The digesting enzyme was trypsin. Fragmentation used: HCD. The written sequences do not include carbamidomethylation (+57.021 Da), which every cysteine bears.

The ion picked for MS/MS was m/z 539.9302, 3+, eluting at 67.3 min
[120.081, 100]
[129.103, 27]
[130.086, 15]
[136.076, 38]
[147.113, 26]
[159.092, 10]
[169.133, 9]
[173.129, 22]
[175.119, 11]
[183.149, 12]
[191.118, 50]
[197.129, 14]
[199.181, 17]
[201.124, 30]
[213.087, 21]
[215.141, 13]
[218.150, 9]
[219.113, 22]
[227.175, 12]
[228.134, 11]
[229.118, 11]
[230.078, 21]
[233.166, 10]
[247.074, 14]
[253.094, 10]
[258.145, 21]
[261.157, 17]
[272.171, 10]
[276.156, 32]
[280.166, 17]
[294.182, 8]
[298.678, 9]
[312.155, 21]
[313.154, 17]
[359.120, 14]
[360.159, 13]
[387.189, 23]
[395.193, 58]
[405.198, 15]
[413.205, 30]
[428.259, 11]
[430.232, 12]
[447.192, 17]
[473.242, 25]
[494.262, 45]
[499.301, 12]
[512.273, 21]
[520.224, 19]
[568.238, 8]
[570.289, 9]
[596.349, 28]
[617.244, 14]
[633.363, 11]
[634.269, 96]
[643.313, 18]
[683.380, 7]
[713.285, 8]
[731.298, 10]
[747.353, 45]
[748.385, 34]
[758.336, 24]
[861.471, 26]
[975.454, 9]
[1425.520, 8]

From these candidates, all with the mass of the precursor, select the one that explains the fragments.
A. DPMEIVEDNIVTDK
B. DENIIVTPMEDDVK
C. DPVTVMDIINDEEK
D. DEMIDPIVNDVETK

C, sequence DPVTVMDIINDEEK. Matched b and y ion counts: 2 for A, 2 for B, 12 for C and 1 for D.

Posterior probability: 99%
Annotation: 129.103 [y1-H2O] | 130.086 [y1-NH3] | 147.113 [y1] | 169.133 [int. PV-CO] | 173.129 [int. VT-CO] | 197.129 [int. PV] | 199.181 [int. II-CO] | 201.124 [int. VT] | 213.087 [b2] | 227.175 [int. II] | 228.134 [int. IN] | 229.118 [int. DI] | 230.078 [int. ND] | 247.074 [int. MD] | 258.145 [y2-H2O] | 276.156 [y2] | 312.155 [b3] | 359.120 [int. NDE] | 360.159 [int. MDI] | 387.189 [y3-H2O] | 395.193 [b4-H2O] | 405.198 [y3] | 413.205 [b4] | 447.192 [int. TVMD] | 473.242 [int. MDII] | 494.262 [b5-H2O] | 512.273 [b5] | 520.224 [y4] | 617.244 [y5-NH3] | 634.269 [y5] | 643.313 [b6] | 747.353 [y6] | 758.336 [b7]